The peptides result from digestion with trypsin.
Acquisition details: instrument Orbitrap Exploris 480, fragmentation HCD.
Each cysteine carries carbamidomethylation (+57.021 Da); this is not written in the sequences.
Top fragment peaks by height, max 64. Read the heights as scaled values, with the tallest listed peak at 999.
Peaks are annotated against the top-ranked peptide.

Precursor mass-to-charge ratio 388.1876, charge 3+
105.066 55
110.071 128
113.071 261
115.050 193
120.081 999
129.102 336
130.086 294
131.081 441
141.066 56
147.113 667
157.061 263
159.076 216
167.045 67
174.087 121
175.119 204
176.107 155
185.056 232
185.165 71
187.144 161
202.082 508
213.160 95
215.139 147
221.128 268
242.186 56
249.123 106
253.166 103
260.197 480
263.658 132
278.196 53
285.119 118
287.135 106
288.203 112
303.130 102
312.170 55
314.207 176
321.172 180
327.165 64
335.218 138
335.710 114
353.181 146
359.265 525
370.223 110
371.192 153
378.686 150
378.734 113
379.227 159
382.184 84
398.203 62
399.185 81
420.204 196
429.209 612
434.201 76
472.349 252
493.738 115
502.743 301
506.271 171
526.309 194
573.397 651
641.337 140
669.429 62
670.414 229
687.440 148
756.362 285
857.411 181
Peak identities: y1 at 175.119 | y2 at 288.203 | y4 at 526.309 | y4^2 at 263.658 | y5 at 641.337 | y5^2 at 321.172 | y6 at 756.362 | y6^2 at 378.686 | y7 at 857.411 | y7^2 at 429.209 | y8^2 at 502.743 | b2 at 159.076 | y5-H2O^2 at 312.170 | y7-H2O^2 at 420.204 | y8-H2O^2 at 493.738 | b2-H2O at 141.066 | a2 at 131.081 | precursor-H2O^3 at 382.184 | imm. H at 110.071 | imm. F at 120.081
First choice: GTFTDDHTLR
Certainty: 99%
Modifications: none | Formula: C49H75N15O18 | Calculated mass: 1161.5415 Da | Explained intensity: 36% | Backbone bonds with an ion: 7 of 9
Further peaks fit a co-eluting peptide: SNTIVLK, 2+, precursor 387.74. Ions: y1 at 147.113 | b2 at 202.082 | y2 at 260.197 | b3 at 303.130 | y3 at 359.265 | y4 at 472.349 | y5 at 573.397 | y6 at 687.440